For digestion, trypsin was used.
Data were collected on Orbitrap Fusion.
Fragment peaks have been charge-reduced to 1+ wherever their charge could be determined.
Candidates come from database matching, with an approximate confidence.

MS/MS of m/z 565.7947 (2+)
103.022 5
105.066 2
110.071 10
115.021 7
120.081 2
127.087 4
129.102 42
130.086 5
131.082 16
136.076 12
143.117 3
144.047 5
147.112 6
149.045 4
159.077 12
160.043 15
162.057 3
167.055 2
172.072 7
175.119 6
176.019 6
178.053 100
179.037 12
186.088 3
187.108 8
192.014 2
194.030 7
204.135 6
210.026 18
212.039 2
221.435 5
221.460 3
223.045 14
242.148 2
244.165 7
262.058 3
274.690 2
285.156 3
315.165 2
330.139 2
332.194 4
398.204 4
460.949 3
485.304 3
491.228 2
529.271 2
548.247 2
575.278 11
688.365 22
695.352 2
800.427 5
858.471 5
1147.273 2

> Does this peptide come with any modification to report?
No modification to report.

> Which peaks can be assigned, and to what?
129.102  y1-H2O
130.086  y1-NH3
131.082  a2
147.112  y1
159.077  b2
187.108  y2-NH3
204.135  y2
285.156  int(NGL)
315.165  y3-NH3
330.139  b4
332.194  y3
575.278  y5
688.365  y6
858.471  y8

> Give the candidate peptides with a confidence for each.
SANGLLNEQGK 99%